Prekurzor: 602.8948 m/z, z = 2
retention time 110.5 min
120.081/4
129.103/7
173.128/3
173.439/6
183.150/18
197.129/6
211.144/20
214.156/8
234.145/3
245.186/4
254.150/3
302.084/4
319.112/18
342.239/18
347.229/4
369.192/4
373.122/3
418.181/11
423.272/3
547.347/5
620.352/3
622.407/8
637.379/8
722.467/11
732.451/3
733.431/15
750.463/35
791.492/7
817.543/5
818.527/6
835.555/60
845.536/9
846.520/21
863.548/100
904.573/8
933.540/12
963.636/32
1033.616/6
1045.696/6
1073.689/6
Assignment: QIPRAALLPLL
How sure: near certain
Monoisotopic mass: 1203.7703 Da | Mass error: +3.9 ppm | Cleavages seen: 6 of 10 | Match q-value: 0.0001 | From protein: Serine protease HTRA1 (HTRA1, Q92743) | Protein positions: 2-12 | Organism: Homo sapiens | Observed mass: 1203.775 Da | Residues whose order the peaks leave open: Q1-I2, P3-A6
Peak assignments: 245.186 is y2; 342.239 is y3; 963.636 is y9; 637.379 is b6; 750.463 is b7; 863.548 is b8; 1073.689 is b10; 620.352 is b6-NH3; 732.451 is b7-H2O; 733.431 is b7-NH3; 845.536 is b8-H2O; 846.520 is b8-NH3; 423.272 is b8-H2O²⁺; 214.156 is a2; 722.467 is a7; 835.555 is a8; 1045.696 is a10; 183.150 is IP-CO internal; 211.144 is IP internal; 622.407 is PRAALL internal

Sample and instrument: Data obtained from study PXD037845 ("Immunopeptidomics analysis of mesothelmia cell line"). Sample from Homo sapiens. Which protease was used? None; the peptides were measured undigested. These spectra were measured on Orbitrap Fusion.